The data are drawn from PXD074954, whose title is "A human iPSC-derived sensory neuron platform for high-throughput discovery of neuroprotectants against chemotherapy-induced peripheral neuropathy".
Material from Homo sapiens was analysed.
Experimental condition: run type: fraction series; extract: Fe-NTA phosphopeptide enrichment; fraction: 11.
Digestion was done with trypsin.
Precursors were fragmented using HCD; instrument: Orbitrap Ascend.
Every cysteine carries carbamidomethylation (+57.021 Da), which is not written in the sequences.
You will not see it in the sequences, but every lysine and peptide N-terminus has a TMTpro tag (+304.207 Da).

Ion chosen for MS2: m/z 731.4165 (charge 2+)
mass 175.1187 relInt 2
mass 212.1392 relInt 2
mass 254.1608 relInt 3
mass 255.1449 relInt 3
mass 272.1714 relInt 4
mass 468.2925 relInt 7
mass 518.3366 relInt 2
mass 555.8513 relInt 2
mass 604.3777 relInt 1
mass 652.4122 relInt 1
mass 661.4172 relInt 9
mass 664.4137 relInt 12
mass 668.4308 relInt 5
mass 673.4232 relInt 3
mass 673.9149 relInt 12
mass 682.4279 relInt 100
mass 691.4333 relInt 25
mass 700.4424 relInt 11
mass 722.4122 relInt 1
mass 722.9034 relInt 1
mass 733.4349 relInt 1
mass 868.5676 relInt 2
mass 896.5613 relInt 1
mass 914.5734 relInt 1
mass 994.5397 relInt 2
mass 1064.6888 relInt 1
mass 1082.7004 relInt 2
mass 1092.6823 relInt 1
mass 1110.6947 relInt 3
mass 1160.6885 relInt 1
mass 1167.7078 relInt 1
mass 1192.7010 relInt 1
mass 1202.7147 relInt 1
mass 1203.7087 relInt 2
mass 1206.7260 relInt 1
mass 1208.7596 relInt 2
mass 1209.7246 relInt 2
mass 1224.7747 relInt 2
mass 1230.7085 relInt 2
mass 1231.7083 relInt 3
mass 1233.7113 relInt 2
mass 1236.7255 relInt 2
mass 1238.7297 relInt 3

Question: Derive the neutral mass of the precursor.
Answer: By the relation M = (m/z − 1.00728) × 2, M is 1460.818 Da.

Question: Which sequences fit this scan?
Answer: GRLS(+79.97)PVPVPR
Chance of being right: 99%

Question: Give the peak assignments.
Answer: 175.1187 y1 | 254.1608 y2-H2O | 255.1449 y2-NH3 | 272.1714 y2 | 468.2925 y4 | 518.3366 b2 | 664.4137 y6 | 682.4279 precursor-H3PO4^2 | 700.4424 b4-H3PO4 | 722.4122 precursor-H2O^2 | 722.9034 precursor-NH3^2 | 733.4349 y7-H3PO4 | 896.5613 b6-H3PO4 | 994.5397 b6 | 1092.6823 b8-H3PO4

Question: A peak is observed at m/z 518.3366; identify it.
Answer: m/z: 518.3366 | Ion: b2 | Description: the first 2 residues (GR), charge 1+